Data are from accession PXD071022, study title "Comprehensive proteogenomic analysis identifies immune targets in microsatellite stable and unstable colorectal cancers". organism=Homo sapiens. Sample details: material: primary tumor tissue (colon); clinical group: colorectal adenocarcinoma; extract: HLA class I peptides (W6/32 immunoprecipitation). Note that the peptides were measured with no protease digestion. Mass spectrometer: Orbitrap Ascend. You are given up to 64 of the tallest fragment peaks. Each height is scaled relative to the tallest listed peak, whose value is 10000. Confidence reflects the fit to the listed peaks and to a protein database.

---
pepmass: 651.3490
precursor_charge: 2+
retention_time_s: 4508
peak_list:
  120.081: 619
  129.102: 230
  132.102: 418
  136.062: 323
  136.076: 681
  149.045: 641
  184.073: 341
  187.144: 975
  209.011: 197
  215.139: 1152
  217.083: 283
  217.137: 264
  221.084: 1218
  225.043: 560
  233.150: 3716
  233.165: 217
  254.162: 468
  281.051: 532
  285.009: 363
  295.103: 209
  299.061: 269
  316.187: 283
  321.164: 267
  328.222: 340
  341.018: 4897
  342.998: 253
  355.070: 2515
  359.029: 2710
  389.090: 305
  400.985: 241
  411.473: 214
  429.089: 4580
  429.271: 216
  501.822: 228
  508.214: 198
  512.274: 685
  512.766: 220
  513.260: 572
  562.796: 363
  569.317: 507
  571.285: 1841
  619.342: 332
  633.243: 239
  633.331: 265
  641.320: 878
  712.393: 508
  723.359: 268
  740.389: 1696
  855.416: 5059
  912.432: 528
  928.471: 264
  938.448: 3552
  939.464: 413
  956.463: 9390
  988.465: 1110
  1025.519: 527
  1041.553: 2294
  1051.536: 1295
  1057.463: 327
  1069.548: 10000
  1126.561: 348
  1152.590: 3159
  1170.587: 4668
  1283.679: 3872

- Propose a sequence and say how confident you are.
  * RPMQQVDTLTL: high

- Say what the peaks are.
  132.102 is y1; 215.139 is y2-H2O; 217.083 is internal-DT; 233.150 is y2; 254.162 is b2; 316.187 is internal-TLT; 321.164 is b5++; 328.222 is y3-H2O; 429.271 is y4-H2O; 513.260 is b4; 641.320 is b5; 712.393 is a6; 723.359 is b6-NH3; 740.389 is b6; 855.416 is b7; 928.471 is a8; 938.448 is b8-H2O; 956.463 is b8; 1041.553 is a9; 1051.536 is b9-H2O; 1069.548 is b9; 1152.590 is b10-H2O; 1170.587 is b10

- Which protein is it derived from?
  F-box only protein 38 (FBXO38, Q6PIJ6), residues 1004 to 1014.